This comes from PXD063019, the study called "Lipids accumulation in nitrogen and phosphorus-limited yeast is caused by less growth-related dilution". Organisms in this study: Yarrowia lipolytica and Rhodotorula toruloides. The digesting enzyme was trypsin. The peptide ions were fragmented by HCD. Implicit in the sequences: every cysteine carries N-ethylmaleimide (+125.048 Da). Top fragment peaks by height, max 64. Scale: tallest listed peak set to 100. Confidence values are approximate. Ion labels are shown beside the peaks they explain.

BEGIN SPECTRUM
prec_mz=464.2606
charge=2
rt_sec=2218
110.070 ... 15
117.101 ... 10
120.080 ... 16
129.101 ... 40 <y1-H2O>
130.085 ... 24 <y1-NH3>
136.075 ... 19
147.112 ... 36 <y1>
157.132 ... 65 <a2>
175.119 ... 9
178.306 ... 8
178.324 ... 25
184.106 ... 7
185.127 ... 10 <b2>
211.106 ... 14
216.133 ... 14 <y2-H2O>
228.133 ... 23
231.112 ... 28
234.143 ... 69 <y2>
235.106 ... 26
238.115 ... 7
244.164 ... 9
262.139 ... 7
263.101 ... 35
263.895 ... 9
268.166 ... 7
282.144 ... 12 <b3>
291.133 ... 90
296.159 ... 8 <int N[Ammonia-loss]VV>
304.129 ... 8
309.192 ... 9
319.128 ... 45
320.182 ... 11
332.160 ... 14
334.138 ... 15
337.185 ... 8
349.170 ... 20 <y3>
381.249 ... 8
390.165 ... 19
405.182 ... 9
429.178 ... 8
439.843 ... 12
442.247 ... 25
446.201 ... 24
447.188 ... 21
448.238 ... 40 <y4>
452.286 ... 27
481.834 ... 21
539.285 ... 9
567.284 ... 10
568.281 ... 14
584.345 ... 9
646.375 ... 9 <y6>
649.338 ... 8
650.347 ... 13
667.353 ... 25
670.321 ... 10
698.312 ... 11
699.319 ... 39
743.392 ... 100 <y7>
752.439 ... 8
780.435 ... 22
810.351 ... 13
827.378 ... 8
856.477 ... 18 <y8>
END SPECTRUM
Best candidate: AIN[Ammonia-loss]VVVDSK, 0.90
Modifications: ammonia loss on N3
Elemental formula: C41H70N10O14
Theoretical neutral mass: 926.5073 Da
Share of listed intensity explained: 35%
Observed mass: 926.507 Da
Order not fixed by the main ion series: none